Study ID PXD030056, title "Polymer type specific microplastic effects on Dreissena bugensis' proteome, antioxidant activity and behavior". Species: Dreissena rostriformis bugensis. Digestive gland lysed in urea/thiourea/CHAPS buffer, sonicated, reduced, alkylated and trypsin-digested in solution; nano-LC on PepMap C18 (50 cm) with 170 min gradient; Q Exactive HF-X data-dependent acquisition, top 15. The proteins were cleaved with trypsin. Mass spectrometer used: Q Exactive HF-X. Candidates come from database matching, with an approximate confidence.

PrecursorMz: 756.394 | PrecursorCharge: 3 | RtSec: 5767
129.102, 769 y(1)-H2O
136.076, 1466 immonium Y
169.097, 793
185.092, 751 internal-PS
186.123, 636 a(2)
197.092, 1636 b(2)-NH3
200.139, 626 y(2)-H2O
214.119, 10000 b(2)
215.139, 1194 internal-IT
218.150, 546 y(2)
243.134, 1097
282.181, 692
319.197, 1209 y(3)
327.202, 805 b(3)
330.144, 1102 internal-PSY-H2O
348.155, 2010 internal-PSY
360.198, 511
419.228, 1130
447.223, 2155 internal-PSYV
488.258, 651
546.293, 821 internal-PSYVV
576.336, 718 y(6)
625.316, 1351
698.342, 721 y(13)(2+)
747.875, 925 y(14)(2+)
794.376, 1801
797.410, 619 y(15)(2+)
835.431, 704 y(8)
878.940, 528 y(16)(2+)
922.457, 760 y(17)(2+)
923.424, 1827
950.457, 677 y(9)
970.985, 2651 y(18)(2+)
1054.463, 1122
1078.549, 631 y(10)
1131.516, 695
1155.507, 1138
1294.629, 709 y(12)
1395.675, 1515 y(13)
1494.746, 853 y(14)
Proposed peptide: VNLPSYVVTTDKDMQGSITAK (prob. 99%)
Monoisotopic mass: 2266.1515 Da | Explained intensity: 75% | Bond coverage: 14 of 20 | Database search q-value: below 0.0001 | Protein: Uncharacterized protein (DPMN_059409, A0A9D4C424)